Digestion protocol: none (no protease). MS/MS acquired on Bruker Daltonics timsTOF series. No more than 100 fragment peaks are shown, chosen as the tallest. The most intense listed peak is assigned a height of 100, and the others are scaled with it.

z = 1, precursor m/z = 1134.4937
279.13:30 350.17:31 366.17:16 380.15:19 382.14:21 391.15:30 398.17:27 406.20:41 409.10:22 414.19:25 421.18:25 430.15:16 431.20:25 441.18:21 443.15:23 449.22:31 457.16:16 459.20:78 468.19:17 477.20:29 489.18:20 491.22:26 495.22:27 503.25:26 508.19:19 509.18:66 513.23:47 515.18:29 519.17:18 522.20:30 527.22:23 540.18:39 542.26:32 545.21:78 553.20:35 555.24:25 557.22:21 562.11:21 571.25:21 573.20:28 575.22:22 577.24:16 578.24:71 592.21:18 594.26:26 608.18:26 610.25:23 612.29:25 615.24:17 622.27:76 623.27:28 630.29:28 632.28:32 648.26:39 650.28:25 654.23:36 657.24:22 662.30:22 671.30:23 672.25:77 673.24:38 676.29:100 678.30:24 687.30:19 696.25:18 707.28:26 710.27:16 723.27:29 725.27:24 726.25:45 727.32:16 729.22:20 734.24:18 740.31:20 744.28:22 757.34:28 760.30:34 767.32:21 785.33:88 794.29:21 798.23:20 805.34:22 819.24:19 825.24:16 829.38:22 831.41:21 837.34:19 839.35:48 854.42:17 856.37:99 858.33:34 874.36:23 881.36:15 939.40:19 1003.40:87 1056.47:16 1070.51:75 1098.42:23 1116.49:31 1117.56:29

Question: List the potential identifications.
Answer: {"SEIEYYAM[Oxidation]L": "secure"}

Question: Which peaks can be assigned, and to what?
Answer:
279.13,y_2+
350.17,y_3+
382.14,YAM[Oxidation] internal
398.17,YYA internal
406.20,IEY internal
441.18,b_4-H2O+
459.20,b_4+
495.22,y_4-H2O+
513.23,y_4+
612.29,y_5-CH4SO+
622.27,b_5+
676.29,y_5+
757.34,a_6+
767.32,b_6-H2O+
785.33,b_6+
805.34,y_6+
854.42,y_7-CH4SO+
856.37,b_7+
939.40,b_8-CH4SO+
1003.40,b_8+
1070.51,precursor-CH4SO+
1116.49,precursor-H2O+

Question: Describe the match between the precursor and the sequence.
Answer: The deviation from the calculated m/z of 1134.5024 is -7.6 ppm.

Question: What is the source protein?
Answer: Large ribosomal subunit protein eL30 (RPL30, P62888), residues 58 to 66.

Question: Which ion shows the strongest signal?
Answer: The annotation at m/z 676.29 is y_5+, which stands for the last 5 residues (YYAML), charge 1+.